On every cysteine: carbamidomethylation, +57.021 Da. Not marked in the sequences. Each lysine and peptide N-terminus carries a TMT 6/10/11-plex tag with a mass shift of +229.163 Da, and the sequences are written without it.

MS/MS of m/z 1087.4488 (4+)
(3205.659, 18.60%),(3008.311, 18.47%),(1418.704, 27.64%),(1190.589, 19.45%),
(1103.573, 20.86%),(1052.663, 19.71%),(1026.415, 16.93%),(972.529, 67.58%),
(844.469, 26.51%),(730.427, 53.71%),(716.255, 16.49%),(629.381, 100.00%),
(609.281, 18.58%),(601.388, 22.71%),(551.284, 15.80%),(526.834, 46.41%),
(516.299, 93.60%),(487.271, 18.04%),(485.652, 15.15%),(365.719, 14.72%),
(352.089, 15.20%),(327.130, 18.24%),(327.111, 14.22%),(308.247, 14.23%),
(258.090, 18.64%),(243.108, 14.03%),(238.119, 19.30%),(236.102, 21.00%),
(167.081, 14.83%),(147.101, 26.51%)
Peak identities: 516.299 b4 | 629.381 b5 | 730.427 b6 | 844.469 b7 | 972.529 b8 | 1103.573 b9 | 1190.589 b10 | 1418.704 b12 | 601.388 a5 | 243.108 int(NQ) | 258.090 int(PC) | 352.089 int(PSS[Phospho]) | 716.255 int(PCEEEA)
Proposed peptides:
* AASGITNQMSIDELS[Phospho]PCEEEAPSS[Phospho]PAEDEHNQNGNLD at M+1 - toss-up
* AASGITNQMSIDELSPCEEEAPS[Phospho]S[Phospho]PAEDEHNQNGNLD at M+1 - long shot
* AASGITNQMSIDELS[Phospho]PCEEEAPS[Phospho]SPAEDEHNQNGNLD at M+1 - long shot
Too few site-determining ions to place the modification firmly.

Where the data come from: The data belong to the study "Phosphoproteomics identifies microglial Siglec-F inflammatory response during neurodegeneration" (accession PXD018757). The sample comes from Mus musculus. Recorded for this sample: method: TMT labelled, phosphopeptide enrichment, LC-MS/MS. Enzymatic digestion was performed using trypsin. Fragmentation = HCD.